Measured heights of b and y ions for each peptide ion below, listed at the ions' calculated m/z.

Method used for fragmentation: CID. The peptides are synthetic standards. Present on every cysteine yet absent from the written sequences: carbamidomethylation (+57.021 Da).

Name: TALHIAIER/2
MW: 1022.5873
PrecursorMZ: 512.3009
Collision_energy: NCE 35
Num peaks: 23
173.092 6 b(2)
175.119 7 y(1)
212.121 1 b(4)^2+
286.176 4 b(3)
301.187 1 y(5)^2+
304.162 7 y(2)
304.182 7 b(6)^2+
360.724 1 b(7)^2+
369.716 100 y(6)^2+
417.246 16 y(3)
423.235 33 b(4)
425.245 1 b(8)^2+
426.259 90 y(7)^2+
461.777 16 y(8)^2+
488.283 76 y(4)
536.319 31 b(5)
601.367 81 y(5)
607.356 9 b(6)
720.440 5 b(7)
738.426 47 y(6)
849.483 6 b(8)
851.510 13 y(7)
922.547 1 y(8)

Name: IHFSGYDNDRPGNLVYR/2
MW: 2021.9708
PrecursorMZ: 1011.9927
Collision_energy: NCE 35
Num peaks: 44
338.182 2 y(2)
398.219 16 b(3)
437.251 2 y(3)
485.251 3 b(4)
487.780 7 y(8)^2+
525.220 1 b(9)^2+
542.272 4 b(5)
545.294 1 y(9)^2+
550.335 4 y(4)
602.315 15 y(10)^2+
603.270 15 b(10)^2+
651.797 1 b(11)^2+
664.378 2 y(5)
680.307 1 b(12)^2+
705.336 10 b(6)
721.399 8 y(6)
737.329 3 b(13)^2+
741.360 3 y(12)^2+
769.871 6 y(13)^2+
793.871 3 b(14)^2+
813.387 5 y(14)^2+
818.452 96 y(7)
820.362 54 b(7)
843.405 8 b(15)^2+
886.921 22 y(15)^2+
924.937 3 b(16)^2+
934.405 7 b(8)
955.451 9 y(16)^2+
974.553 100 y(8)
1049.432 71 b(9)
1089.580 3 y(9)
1203.623 55 y(10)
1205.533 34 b(10)
1302.586 5 b(11)
1318.650 2 y(11)
1359.608 2 b(12)
1473.651 3 b(13)
1481.713 1 y(12)
1538.735 1 y(13)
1586.735 1 b(14)
1625.767 1 y(14)
1685.803 3 b(15)
1772.835 1 y(15)
1848.866 10 b(16)

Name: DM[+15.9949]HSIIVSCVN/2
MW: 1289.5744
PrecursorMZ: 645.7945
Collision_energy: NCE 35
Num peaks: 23
232.129 6 y(2)
263.070 1 b(2)
357.168 2 b(6)^2+
392.160 9 y(3)
400.129 1 b(3)
450.218 1 b(8)^2+
479.192 59 y(4)
487.161 4 b(4)
530.234 18 b(9)^2+
578.260 29 y(5)
579.768 62 b(10)^2+
588.281 5 y(10)^2+
600.245 12 b(5)
691.344 13 y(6)
713.329 42 b(6)
804.428 2 y(7)
812.397 100 b(7)
891.460 1 y(8)
899.429 15 b(8)
1028.519 1 y(9)
1059.460 12 b(9)
1158.528 13 b(10)
1175.555 1 y(10)

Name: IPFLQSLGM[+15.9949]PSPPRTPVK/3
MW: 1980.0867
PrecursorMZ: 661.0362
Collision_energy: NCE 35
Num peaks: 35
211.144 12 b(2)
246.181 9 y(2)
343.234 13 y(3)
349.221 3 y(6)^2+
358.213 41 b(3)
397.748 36 y(7)^2+
441.264 14 y(8)^2+
444.282 14 y(4)
471.297 20 b(4)
489.790 63 y(9)^2+
563.308 25 y(10)^2+
591.819 69 y(11)^2+
599.355 34 b(5)
600.383 15 y(5)
648.361 79 y(12)^2+
686.387 17 b(6)
691.877 46 y(13)^2+
697.436 26 y(6)
755.906 90 y(14)^2+
794.488 99 y(7)
799.471 18 b(7)
812.448 100 y(15)^2+
819.937 23 b(15)^2+
856.493 66 b(8)
868.464 44 b(16)^2+
881.520 40 y(8)
885.982 81 y(16)^2+
917.998 22 b(17)^2+
934.509 53 y(17)^2+
978.573 41 y(9)
1003.528 39 b(9)
1100.581 1 b(10)
1125.609 7 y(10)
1187.613 2 b(11)
1381.718 1 b(13)

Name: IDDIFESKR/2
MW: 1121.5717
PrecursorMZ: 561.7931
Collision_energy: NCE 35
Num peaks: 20
175.119 5 y(1)
229.118 8 b(2)
260.148 1 y(4)^2+
303.214 3 y(2)
333.682 6 y(5)^2+
344.145 45 b(3)
390.224 38 y(6)^2+
390.246 38 y(3)
447.738 100 y(7)^2+
457.229 6 b(4)
505.251 38 y(8)^2+
519.289 30 y(4)
604.298 3 b(5)
666.357 100 y(5)
733.340 3 b(6)
779.441 24 y(6)
820.372 1 b(7)
894.468 25 y(7)
948.467 2 b(8)
1009.495 10 y(8)

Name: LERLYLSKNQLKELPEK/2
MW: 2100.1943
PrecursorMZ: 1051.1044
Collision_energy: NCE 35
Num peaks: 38
373.208 29 y(3)
399.235 5 b(3)
486.292 18 y(4)
512.319 3 b(4)
559.322 1 b(9)^2+
615.335 11 y(5)
623.351 1 b(10)^2+
657.375 2 y(11)^2+
675.382 10 b(5)
679.893 4 b(11)^2+
713.917 1 y(12)^2+
743.430 19 y(6)
743.941 19 b(12)^2+
788.466 23 b(6)
795.448 1 y(13)^2+
808.462 8 b(13)^2+
851.991 1 y(14)^2+
856.514 31 y(7)
865.004 100 b(14)^2+
875.499 9 b(7)
913.530 14 b(15)^2+
930.041 26 y(15)^2+
978.052 76 b(16)^2+
984.572 4 y(8)
994.562 2 y(16)^2+
1003.594 22 b(8)
1098.615 8 y(9)
1117.636 9 b(9)
1226.710 3 y(10)
1245.695 11 b(10)
1313.742 11 y(11)
1358.779 20 b(11)
1426.826 4 y(12)
1486.874 41 b(12)
1589.890 2 y(13)
1615.917 45 b(13)
1702.974 5 y(14)
1729.001 68 b(14)